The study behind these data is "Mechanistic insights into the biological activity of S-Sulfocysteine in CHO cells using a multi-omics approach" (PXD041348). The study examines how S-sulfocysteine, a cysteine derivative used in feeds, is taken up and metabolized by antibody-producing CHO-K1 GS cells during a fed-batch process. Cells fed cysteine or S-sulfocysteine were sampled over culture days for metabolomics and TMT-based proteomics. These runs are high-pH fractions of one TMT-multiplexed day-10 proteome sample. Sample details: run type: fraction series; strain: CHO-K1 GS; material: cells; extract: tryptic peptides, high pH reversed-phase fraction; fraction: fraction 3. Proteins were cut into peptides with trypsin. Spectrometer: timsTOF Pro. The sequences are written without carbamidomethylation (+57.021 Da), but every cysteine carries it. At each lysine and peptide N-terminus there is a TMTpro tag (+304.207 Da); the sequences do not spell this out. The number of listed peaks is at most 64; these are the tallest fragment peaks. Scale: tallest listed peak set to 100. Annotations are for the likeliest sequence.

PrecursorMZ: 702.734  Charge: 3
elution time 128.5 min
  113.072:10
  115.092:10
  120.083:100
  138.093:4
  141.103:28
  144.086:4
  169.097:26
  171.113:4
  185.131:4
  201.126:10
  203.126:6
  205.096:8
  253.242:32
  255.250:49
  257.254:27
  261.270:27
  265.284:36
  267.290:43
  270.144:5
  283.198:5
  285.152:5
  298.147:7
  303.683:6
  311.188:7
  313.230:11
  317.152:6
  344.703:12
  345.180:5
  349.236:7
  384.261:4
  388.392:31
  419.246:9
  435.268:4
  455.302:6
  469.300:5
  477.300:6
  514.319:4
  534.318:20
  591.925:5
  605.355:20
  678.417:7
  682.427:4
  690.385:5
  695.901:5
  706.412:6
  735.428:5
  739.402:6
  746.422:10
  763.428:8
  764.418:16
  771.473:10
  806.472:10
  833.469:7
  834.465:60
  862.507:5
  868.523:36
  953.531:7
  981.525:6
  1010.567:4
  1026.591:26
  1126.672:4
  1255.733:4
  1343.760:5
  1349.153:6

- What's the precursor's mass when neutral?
  2105.180 Da, obtained as 3 × (m/z − 1.00728).

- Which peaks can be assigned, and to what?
  immonium F	120.083
internal TPA	270.144
y3-NH3	384.261
y4-NH3	455.302
b2	477.300
b3	534.318
b4	605.355
y6-H2O	682.427
b5	706.412
a6	735.428
b6	763.428
y7	771.473
a7	806.472
b7	834.465
y8	868.523
a8	953.531
b8	981.525
y10	1026.591
y13	1343.760

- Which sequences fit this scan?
  TAGATGAFVGTPAEVALIR
Certainty: 99%

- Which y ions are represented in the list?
  y7, y8, y10 and y13.

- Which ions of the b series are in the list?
  b2, b3, b4, b5, b6, b7 and b8.

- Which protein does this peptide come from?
  Mitochondrial 2-oxoglutarate/malate carrier protein (Slc25a11, A0A3L7GM85), residues 128 to 146 (not unique: other genes encoding it, 1).

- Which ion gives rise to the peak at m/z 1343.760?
  Assignment for m/z 1343.760: y13, i.e. the last 13 residues (AFVGTPAEVALIR), charge 1+.